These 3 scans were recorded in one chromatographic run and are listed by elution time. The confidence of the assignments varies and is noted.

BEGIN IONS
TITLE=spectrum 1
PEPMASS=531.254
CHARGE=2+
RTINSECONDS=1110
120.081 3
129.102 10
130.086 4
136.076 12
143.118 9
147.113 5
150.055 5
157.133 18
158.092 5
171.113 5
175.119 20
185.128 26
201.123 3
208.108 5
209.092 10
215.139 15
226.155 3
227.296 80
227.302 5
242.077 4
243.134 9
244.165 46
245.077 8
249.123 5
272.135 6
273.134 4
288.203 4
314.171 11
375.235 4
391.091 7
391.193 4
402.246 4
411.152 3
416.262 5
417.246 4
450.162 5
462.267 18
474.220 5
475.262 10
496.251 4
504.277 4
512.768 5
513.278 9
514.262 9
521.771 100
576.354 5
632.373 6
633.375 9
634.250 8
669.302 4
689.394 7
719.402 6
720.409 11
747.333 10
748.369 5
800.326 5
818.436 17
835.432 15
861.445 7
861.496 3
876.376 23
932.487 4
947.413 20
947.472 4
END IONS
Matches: not identified
Neutral mass: 1060.493 Da

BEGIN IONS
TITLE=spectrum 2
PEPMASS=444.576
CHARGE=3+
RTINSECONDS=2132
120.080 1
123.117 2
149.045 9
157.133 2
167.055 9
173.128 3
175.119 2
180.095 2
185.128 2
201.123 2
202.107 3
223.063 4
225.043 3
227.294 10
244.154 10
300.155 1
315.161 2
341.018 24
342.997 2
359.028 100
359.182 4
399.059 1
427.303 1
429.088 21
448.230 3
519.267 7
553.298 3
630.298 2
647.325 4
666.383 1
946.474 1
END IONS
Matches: none found
Neutral mass: 1330.706 Da

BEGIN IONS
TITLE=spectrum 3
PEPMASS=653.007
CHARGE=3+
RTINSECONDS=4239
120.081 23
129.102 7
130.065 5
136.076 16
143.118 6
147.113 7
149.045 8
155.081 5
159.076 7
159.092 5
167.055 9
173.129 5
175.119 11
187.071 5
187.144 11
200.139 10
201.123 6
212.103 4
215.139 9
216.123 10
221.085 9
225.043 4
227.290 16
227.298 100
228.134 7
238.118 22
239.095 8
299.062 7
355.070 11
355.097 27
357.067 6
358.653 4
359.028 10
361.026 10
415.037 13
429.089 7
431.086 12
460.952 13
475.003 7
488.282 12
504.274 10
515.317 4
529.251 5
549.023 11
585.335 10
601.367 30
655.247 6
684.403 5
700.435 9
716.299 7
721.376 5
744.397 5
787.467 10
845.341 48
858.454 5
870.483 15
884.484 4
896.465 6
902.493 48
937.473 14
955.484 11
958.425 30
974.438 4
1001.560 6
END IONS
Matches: no confident match
Neutral mass: 1955.999 Da
Part of the spectrum fits: GHYTEGAELVDSVLDVVR [z=3] - y1 175.119, y4 488.282, y5 601.367, y6 700.435, b7 716.299, y7 787.467, b8 845.341, y8 902.493, b9 958.425, y9 1001.560

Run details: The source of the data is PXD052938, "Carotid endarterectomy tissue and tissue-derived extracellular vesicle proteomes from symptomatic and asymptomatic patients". Source species: Homo sapiens. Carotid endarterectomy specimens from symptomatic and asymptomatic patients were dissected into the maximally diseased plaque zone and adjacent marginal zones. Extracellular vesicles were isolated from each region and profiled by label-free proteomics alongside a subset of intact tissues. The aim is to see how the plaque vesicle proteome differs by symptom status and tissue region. Digested with trypsin. Mass spectrometer Orbitrap Exploris 480, fragmentation HCD.